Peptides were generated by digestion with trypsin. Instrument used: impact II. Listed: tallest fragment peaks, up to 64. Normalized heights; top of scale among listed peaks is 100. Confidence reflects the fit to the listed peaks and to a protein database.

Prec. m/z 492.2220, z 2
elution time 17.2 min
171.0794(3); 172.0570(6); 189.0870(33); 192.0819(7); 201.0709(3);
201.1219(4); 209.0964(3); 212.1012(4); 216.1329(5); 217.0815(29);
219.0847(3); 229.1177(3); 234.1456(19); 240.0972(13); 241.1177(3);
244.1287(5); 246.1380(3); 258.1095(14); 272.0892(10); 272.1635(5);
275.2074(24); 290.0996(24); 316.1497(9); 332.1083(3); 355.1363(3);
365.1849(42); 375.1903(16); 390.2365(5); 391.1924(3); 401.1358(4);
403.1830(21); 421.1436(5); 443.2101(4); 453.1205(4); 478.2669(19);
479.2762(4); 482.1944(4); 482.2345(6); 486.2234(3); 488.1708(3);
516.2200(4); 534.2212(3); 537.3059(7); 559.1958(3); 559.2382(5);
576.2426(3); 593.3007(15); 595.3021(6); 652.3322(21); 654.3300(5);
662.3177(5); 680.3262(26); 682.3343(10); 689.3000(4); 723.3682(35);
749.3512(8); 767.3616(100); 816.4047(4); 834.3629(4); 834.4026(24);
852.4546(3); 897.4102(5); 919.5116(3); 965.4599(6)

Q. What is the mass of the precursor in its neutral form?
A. Subtract 1.00728 from the m/z and multiply the result by 2: 982.429 Da.

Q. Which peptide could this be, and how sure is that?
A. SESSDIMSK [very high]

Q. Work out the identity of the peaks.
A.
a2	189.09
DI-CO internal	201.12
y2-H2O	216.13
b2	217.08
DI internal	229.12
y2	234.15
SSD-H2O internal	272.09
SSD internal	290.10
SDI internal	316.15
y3	365.18
SSDI internal	403.18
y4	478.27
b5-H2O	488.17
y5	593.30
y6-H2O	662.32
y6	680.33
y7-H2O	749.35
y7	767.36

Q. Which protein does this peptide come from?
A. Keratin, type II cytoskeletal 8 (Krt8, Q10758), residues 475 to 483; it is shared, with other genes numbering 1.